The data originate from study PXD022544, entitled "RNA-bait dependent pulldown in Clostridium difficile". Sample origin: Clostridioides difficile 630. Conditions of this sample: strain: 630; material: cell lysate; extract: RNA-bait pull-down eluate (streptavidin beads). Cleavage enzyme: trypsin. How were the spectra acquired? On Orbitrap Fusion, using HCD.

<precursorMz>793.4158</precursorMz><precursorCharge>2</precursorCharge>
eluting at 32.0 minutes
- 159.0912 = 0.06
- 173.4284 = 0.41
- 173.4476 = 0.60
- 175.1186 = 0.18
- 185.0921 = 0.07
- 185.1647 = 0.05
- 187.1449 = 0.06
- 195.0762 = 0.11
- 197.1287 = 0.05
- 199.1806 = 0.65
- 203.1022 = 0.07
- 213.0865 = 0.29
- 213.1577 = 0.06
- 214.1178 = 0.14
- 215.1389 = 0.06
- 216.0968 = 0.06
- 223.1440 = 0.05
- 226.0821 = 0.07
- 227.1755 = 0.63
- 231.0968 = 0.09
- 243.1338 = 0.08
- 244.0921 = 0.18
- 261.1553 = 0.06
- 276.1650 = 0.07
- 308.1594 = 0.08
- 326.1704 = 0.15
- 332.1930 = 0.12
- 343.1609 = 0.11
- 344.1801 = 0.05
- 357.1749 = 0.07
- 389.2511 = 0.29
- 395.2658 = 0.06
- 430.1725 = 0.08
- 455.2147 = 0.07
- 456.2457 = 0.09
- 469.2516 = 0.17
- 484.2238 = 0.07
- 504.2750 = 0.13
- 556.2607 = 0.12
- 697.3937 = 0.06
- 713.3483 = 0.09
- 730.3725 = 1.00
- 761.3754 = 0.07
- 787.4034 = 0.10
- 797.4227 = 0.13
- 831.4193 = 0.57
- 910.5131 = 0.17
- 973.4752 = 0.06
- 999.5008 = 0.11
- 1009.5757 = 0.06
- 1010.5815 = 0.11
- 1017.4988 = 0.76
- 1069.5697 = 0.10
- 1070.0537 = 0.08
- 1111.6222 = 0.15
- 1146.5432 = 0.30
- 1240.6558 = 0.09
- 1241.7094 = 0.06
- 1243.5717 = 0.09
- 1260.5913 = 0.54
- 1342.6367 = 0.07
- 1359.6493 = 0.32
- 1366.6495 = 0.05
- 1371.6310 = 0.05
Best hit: ILVNEWTPEDITR, probability 99%
PTMs: none
Formula: C71H112N18O23
Error: +1.4 ppm
Bonds covered: 10 of 12
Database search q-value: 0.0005
Order not fixed by the main ion series: P8-E9
Assignments: imm W at 159.0912; y1 at 175.1186; internal LV-CO at 185.1647; internal IT-CO at 187.1449; internal IT-H2O at 197.1287; a2 at 199.1806; internal LV at 213.1577; internal VN at 214.1178; internal IT at 215.1389; internal NE-CO at 216.0968; internal NE-H2O at 226.0821; b2 at 227.1755; internal NE at 244.0921; y2 at 276.1650; internal VNE at 343.1609; y6-NH3^2 at 357.1749; y3 at 389.2511; internal NEW at 430.1725; internal PEDI at 455.2147; internal LVNE at 456.2457; y4 at 504.2750; internal PEDIT at 556.2607; y6-NH3 at 713.3483; y6 at 730.3725; y7 at 831.4193; y8 at 1017.4988; y9 at 1146.5432; y10-NH3 at 1243.5717; y10 at 1260.5913; y11-NH3 at 1342.6367; y11 at 1359.6493